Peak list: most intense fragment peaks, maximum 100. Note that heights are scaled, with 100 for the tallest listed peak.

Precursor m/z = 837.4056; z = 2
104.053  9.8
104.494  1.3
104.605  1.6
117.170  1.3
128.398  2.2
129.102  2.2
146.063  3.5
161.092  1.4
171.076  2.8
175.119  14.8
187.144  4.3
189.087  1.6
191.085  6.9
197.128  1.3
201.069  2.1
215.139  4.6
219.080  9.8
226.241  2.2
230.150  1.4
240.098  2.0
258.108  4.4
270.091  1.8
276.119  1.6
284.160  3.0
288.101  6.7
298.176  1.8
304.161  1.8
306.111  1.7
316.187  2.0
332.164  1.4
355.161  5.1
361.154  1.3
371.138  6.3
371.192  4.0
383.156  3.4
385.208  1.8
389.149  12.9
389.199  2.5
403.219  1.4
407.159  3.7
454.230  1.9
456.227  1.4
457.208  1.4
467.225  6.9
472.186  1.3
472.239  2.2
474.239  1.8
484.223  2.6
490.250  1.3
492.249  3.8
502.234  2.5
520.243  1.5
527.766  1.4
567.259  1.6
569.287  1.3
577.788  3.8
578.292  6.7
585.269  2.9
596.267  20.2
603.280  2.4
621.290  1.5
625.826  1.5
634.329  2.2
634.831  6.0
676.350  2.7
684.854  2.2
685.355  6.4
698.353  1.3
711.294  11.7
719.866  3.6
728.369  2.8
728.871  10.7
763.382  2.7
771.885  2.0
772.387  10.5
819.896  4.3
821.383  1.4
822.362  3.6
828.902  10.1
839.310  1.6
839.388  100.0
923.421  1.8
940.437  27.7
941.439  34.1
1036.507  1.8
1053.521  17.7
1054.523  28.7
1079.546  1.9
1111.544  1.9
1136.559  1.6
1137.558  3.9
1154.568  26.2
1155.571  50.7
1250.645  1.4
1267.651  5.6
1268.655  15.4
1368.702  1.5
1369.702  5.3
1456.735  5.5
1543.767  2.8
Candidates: {"MSSTLTLTKDEYER": 0.99}
Share of listed intensity explained: 54% | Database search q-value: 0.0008 | Specificity: one end was not made by the enzyme
Labelled peaks: {"y1": 175.12, "y2": 304.16, "y3": 467.23, "y4": 596.27, "y5": 711.29, "y6": 839.39, "y7": 940.44, "y8": 1053.52, "y9": 1154.57, "y9++": 577.79, "y10": 1267.65, "y10++": 634.33, "y11": 1368.70, "y11++": 684.85, "y12++": 728.37, "y13++": 771.89, "b2": 219.08, "b3": 306.11, "b4": 407.16, "b5": 520.24, "b6": 621.29, "y6-H2O": 821.38, "y6-NH3": 822.36, "y9-H2O": 1136.56, "b2-H2O": 201.07, "b3-H2O": 288.10, "b4-H2O": 389.15, "b5-H2O": 502.23, "b6-H2O": 603.28, "a2": 191.09, "a5": 492.25, "int ST-CO": 161.09, "int ST-H2O": 171.08, "int TL-CO": 187.14, "int ST": 189.09, "int TL-H2O": 197.13, "int TL": 215.14, "int TK": 230.15, "int SST-H2O": 258.11, "int SST": 276.12, "int TLT-H2O": 298.18, "int TLT": 316.19, "int STLT": 403.22, "imm M": 104.05}

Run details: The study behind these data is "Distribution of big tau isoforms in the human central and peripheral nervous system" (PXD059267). Organism: Homo sapiens. Recorded for this sample: material: spinal cord. The sample was digested using trypsin. Spectra were acquired by HCD fragmentation; the instrument was Orbitrap Exploris 480.